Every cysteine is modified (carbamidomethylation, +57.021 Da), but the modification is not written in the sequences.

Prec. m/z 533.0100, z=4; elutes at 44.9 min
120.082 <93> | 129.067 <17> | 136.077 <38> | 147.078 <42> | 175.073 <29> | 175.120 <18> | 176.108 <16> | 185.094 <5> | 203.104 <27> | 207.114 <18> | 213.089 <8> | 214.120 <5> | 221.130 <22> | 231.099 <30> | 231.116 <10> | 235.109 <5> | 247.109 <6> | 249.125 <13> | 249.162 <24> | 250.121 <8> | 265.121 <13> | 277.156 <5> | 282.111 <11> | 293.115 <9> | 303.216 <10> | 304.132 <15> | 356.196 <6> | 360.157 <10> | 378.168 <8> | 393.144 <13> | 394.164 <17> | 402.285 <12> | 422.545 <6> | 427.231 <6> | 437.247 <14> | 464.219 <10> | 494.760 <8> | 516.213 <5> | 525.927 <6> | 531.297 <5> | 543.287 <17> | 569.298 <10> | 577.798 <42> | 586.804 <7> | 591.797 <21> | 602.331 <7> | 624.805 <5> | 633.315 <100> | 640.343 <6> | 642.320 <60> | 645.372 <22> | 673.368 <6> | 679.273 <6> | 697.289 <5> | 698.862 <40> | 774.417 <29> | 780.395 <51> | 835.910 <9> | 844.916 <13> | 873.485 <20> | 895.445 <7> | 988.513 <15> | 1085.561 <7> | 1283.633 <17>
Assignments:
- 175.12: y1
- 303.22: y2
- 402.29: y3
- 645.37: y5
- 774.42: y6
- 873.49: y7
- 437.25: y7²⁺
- 988.51: y8
- 494.76: y8²⁺
- 1085.56: y9
- 543.29: y9²⁺
- 586.80: y10²⁺
- 175.07: b2
- 577.80: y10-H2O²⁺
- 1283.63: y11-H2O
- 642.32: y11-H2O²⁺
- 698.86: y12-H2O²⁺
- 780.40: y13-H2O²⁺
- 844.92: y14-H2O²⁺
- 895.45: y15-H2O²⁺
- 304.13: b3-H2O
- 697.29: b6-H2O
- 147.08: a2
- 185.09: internal SP
- 203.10: internal TE-CO
- 207.11: internal SF-CO
- 213.09: internal PD
- 221.13: internal FT-CO
- 231.10: internal TE
- 231.12: internal FT-H2O
- 235.11: internal SF
- 249.13: internal FT
- 249.16: internal YI-CO
- 265.12: internal EY-CO
- 277.16: internal YI
- 293.12: internal EY
- 360.16: internal FTE-H2O
- 378.17: internal FTE
- 394.16: internal TEY
- 120.08: F immonium
- 136.08: Y immonium
Sequence: SSFTEYIESPDVENEVKR (99%)
Modified residues: none | Share of listed intensity explained: 75% | Bonds covered: 10 of 17

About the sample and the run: organism=Homo sapiens. The digest was prepared with trypsin. Note that fragmentation was by HCD.